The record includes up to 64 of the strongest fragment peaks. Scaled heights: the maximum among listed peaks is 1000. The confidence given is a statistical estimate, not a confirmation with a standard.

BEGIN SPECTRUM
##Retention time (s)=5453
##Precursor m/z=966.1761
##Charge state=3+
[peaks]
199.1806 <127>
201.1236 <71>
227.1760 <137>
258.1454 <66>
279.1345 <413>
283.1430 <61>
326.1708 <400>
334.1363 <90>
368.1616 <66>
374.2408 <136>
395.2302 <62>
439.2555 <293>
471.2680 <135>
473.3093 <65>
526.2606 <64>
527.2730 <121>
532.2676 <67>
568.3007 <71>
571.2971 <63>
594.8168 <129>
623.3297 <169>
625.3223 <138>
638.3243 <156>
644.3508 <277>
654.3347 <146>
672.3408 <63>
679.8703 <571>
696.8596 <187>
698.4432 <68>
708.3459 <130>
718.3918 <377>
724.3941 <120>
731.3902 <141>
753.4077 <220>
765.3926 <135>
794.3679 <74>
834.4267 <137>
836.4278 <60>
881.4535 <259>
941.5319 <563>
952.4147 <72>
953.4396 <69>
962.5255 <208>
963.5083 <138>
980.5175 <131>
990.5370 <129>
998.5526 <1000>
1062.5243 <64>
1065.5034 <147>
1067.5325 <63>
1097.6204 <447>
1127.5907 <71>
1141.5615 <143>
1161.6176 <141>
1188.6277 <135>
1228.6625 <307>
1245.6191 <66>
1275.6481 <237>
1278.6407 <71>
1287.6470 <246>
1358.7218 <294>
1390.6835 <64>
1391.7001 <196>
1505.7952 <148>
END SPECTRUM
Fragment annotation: 374.2408 y3+, 473.3093 y4+, 731.3902 y6+, 941.5319 y8+, 471.2680 y8++, 998.5526 y9+, 1097.6204 y10+, 1228.6625 y11+, 227.1760 b2+, 962.5255 b9+, 1188.6277 b11+, 594.8168 b11++, 644.3508 b12++, 1358.7218 b13+, 679.8703 b13++, 1505.7952 b14+, 753.4077 b14++, 258.1454 y2-NH3+, 199.1806 a2+, 326.1708 internal PEV, 439.2555 internal LPEV, 568.3007 internal PIEEV
Possible peptides:
1. ILAGELDHLPEVAFYMVGPIEEVVQK | 99%
Modified residues: none | Elemental formula: C134H210N30O39S | Monoisotopic mass: 2895.5092 Da

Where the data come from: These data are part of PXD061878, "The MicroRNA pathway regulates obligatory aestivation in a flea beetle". The sample derives from Psylliodes chrysocephalus. Sample details: material: whole body, adult females (pool of 4). The peptides come from proteins digested with trypsin. Fragmentation was carried out by HCD, with Q Exactive as the instrument.